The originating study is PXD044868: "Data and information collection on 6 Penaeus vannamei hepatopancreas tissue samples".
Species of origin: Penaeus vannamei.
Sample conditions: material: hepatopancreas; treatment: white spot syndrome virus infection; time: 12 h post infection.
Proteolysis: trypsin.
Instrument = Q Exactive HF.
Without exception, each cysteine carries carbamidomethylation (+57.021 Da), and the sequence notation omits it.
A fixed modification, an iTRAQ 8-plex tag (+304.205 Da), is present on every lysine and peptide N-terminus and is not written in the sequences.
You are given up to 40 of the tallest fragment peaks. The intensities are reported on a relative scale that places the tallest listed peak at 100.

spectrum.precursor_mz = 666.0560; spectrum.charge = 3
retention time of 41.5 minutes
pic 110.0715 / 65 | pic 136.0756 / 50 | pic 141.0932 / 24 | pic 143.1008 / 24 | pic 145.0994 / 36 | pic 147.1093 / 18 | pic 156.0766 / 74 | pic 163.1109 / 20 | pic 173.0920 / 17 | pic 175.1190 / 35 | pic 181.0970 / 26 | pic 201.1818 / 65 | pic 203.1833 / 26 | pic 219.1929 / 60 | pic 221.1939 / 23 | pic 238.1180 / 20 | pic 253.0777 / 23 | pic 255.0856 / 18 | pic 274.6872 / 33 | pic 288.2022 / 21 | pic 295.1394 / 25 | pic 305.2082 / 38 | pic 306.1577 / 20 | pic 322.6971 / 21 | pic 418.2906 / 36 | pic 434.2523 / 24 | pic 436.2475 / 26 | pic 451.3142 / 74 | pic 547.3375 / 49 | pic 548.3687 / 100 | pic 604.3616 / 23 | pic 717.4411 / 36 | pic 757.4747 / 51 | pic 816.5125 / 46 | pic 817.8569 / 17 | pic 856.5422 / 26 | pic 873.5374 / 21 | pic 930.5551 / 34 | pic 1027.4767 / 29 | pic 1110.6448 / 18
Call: ELPIVATEQYPK
Match probability: 99%
Not ruled out: none found
Molecular formula: C78[13C]14H150N20[15N]2O26
Monoisotopic mass: 1995.1502 Da
Precursor mass error: -2.0 ppm
Backbone bonds with an ion: 6 of 11
From protein: Isochorismatase domain-containing protein 1 (C7M84_021126, A0A423SAB7)
Residues: 55-66
Organism: Penaeus vannamei
Precursor neutral mass: 1995.146 Da
Cleavage: one end was not made by the enzyme
Residues whose order the peaks leave open: P3-I4, A6-Y10
Peak assignments: 136.08 [imm(Y)], 274.69 [y2 2+], 434.25 [b1], 451.31 [y1], 547.34 [b2], 548.37 [y2], 757.47 [b4], 856.54 [b5]